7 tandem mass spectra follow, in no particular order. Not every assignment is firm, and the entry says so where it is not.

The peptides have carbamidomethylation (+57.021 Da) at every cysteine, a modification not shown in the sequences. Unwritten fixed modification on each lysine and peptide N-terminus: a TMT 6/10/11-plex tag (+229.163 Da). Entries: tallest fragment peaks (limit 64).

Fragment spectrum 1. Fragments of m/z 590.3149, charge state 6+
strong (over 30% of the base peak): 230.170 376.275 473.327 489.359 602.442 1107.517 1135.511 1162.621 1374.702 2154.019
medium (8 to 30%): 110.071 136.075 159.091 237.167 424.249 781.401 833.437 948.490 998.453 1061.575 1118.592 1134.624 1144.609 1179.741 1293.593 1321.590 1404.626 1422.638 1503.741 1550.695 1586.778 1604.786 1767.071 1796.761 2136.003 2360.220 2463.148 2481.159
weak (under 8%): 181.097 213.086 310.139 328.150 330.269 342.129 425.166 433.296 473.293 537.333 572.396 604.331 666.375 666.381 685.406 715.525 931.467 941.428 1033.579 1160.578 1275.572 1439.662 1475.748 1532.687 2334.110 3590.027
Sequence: GHIEDCGHWTQMDKPTEVNQILIK
How sure: 99%
Peak annotations: 110.071 -> imm(H), 159.091 -> imm(W), 230.170 -> intact tag, 310.139 -> PTE-H2O internal, 328.150 -> PTE internal, 376.275 -> y1, 424.249 -> b2, 473.293 -> DK internal, 489.359 -> y2, 537.333 -> b3, 602.442 -> y3, 604.331 -> MDK internal, 666.375 -> b4, 685.406 -> KPTE internal, 715.525 -> y4, 781.401 -> b5, 941.428 -> b6, 998.453 -> b7, 1107.517 -> a8, 1135.511 -> b8, 1293.593 -> a9, 1321.590 -> b9, 1404.626 -> b10-H2O, 1422.638 -> b10, 1532.687 -> b11-H2O, 1550.695 -> b11, 1796.761 -> b13, 2136.003 -> b14-H2O, 2154.019 -> b14, 2334.110 -> b16-H2O, 2463.148 -> b17-H2O, 2481.159 -> b17

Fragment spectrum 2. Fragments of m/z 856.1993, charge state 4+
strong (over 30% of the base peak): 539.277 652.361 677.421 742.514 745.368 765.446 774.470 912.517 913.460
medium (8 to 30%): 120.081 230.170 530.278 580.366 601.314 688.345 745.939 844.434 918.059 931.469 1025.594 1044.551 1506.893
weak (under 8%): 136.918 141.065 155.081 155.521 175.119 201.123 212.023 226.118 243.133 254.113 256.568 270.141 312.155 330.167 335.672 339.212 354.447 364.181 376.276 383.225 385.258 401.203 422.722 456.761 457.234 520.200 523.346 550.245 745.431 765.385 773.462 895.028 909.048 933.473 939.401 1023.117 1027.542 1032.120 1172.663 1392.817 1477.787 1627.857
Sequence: HGDLLFLFPSSLAGPSSEM(+15.99)ETSVPPGFK
How sure: 90%
Peak annotations: 120.081 -> imm(F), 155.081 -> GP internal, 201.123 -> SL internal, 226.118 -> AGP internal, 230.170 -> intact tag, 270.141 -> b3^2, 339.212 -> y4^2, 376.276 -> y1, 383.225 -> b5^2, 456.761 -> b6^2, 523.346 -> y2, 539.277 -> b3, 580.366 -> y3, 652.361 -> b4, 677.421 -> y4, 765.446 -> b5, 774.470 -> y5, 912.517 -> b6, 933.473 -> y16^2, 1025.594 -> b7, 1172.663 -> b8

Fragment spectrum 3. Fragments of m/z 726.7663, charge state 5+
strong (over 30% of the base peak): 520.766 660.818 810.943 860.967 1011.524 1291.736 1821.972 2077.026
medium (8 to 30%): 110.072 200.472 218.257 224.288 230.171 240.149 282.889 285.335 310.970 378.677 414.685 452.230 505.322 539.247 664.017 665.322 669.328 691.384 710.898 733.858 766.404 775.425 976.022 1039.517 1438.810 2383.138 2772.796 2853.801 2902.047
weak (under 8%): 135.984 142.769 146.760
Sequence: RNEEGSHPSNQSQQTTAQEENKGEEK
How sure: 90%
Peak annotations: 110.072 -> imm(H), 230.171 -> intact tag, 505.322 -> y2, 660.818 -> b10-NH3^2, 669.328 -> b10^2, 691.384 -> y4, 710.898 -> y8^2, 766.404 -> y9-NH3^2, 860.967 -> y11^2, 1011.524 -> a7, 1039.517 -> b7, 1291.736 -> y7, 1821.972 -> y12

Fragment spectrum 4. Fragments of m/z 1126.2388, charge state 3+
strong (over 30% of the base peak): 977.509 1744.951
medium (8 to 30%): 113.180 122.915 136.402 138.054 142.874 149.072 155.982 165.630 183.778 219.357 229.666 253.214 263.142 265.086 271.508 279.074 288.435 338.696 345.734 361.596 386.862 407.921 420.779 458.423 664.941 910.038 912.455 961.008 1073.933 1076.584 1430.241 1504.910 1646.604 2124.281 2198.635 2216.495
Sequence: LLDEYNVTPSPPGTVLTSALS(+79.97)PVICGPNR
How sure: 20%
Runners-up: LLDEYNVT(+79.97)PSPPGTVLTSALSPVICGPNR 15%; LLDEYNVTPS(+79.97)PPGTVLTSALSPVICGPNR 15%; something unlisted 50%
Peak annotations for the leading candidate: 912.455 -> y8, 977.509 -> b6, 1076.584 -> b7

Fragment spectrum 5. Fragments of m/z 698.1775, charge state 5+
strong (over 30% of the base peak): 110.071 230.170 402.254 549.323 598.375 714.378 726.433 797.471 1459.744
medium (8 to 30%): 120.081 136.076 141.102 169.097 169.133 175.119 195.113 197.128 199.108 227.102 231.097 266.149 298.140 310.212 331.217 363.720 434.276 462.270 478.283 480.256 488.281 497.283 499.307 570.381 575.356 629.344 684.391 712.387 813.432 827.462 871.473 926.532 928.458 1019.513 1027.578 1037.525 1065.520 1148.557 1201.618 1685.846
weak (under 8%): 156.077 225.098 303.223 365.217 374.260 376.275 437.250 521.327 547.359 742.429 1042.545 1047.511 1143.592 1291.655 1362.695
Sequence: TAPVQAPPAPVIVTETPEPAMTSGVYRPPGAR
How sure: 90%
Peak annotations: 136.076 -> imm(Y), 141.102 -> AP-CO internal, 169.097 -> AP internal, 169.133 -> PV-CO internal, 175.119 -> y1, 195.113 -> PP internal, 197.128 -> PV internal, 199.108 -> TP internal, 227.102 -> PE internal, 230.170 -> intact tag, 231.097 -> TE internal, 266.149 -> APP internal, 298.140 -> EPA internal, 303.223 -> a1, 310.212 -> PVI internal, 331.217 -> b1, 365.217 -> PAPV internal, 374.260 -> a2, 402.254 -> b2, 462.270 -> PPAPV internal, 480.256 -> y5-NH3, 497.283 -> y5, 499.307 -> b3, 570.381 -> a4, 575.356 -> PPAPVI internal, 598.375 -> b4, 726.433 -> b5, 797.471 -> b6, 1042.545 -> y10-NH3, 1143.592 -> y11-NH3, 1291.655 -> y12, 1362.695 -> y13, 1459.744 -> y14, 1685.846 -> y16

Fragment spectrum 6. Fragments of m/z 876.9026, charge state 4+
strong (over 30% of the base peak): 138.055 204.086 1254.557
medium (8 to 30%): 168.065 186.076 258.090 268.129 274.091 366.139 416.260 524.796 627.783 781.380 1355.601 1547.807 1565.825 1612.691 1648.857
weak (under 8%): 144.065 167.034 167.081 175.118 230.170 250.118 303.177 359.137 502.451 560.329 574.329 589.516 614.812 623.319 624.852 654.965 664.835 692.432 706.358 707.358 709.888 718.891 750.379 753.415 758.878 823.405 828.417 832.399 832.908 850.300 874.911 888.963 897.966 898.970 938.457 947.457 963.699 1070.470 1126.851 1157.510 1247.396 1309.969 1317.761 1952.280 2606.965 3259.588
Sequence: MKSS(+79.97)SSVTTSETQPCTPSSSDYSDLQR
How sure: 30%
Runners-up: MKSSS(+79.97)SVTTSETQPCTPSSSDYSDLQR 30%; MKS(+79.97)SSSVTTSETQPCTPSSSDYSDLQR 20%; MKSSSS(+79.97)VTTSETQPCTPSSSDYSDLQR 20%
Peak annotations for the leading candidate: 175.118 -> y1, 230.170 -> intact tag, 258.090 -> PC internal, 303.177 -> y2, 359.137 -> PCT internal, 416.260 -> y3, 524.796 -> b6-H3PO4^2, 574.329 -> b7-H3PO4^2, 614.812 -> b7-NH3^2, 623.319 -> b7^2, 624.852 -> b8-H3PO4^2, 627.783 -> y11^2, 664.835 -> b8-H2O^2, 718.891 -> b10-H3PO4^2, 758.878 -> b10-H2O^2, 781.380 -> y6, 823.405 -> b11-H2O^2, 832.399 -> b11^2, 897.966 -> b13-H3PO4^2, 1070.470 -> y9, 1157.510 -> y10, 1254.557 -> y11, 1355.601 -> y12, 1565.825 -> b11-H3PO4, 1612.691 -> y14

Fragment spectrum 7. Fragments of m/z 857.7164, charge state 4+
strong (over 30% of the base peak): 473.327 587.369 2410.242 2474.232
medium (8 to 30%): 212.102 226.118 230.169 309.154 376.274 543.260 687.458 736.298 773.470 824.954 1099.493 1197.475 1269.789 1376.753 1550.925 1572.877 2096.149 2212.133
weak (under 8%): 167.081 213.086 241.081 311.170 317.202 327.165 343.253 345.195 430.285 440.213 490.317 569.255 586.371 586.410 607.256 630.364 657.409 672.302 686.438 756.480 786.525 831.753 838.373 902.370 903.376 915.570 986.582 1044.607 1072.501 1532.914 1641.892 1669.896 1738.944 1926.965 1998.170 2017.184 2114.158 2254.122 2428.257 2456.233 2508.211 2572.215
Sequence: LSVGAVS(+79.97)SKPTT(+79.97)PTIATPQTVSVPNK
How sure: 35%
Runners-up: LSVGAVSS(+79.97)KPTT(+79.97)PTIATPQTVSVPNK 25%; LSVGAVSSKPT(+79.97)T(+79.97)PTIATPQTVSVPNK 10%; LSVGAVS(+79.97)SKPT(+79.97)TPTIATPQTVSVPNK 10%; something unlisted 20%
Peak annotations for the leading candidate: 230.169 -> intact tag, 309.154 -> TPQ-H2O internal, 311.170 -> VPN internal, 327.165 -> TPQ internal, 343.253 -> b1, 376.274 -> y1, 430.285 -> b2, 490.317 -> y2, 586.371 -> b4, 587.369 -> y3, 657.409 -> b5, 686.438 -> y4, 756.480 -> b6, 773.470 -> y5, 824.954 -> b12-H3PO4^2, 1269.789 -> b9-H3PO4, 1926.965 -> b14-H2O, 2212.133 -> b17-H2O

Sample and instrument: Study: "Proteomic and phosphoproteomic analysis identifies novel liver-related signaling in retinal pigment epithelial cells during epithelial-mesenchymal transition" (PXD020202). The sample material stems from Homo sapiens. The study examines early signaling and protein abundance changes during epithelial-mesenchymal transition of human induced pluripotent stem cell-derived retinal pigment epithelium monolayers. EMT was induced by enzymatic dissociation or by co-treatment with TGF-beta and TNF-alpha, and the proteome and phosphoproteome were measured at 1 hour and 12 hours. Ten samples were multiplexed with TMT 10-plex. The digesting enzyme was trypsin. Recorded on Q Exactive. Processing: isotope clusters collapsed and converted to charge 1; other peaks left as measured.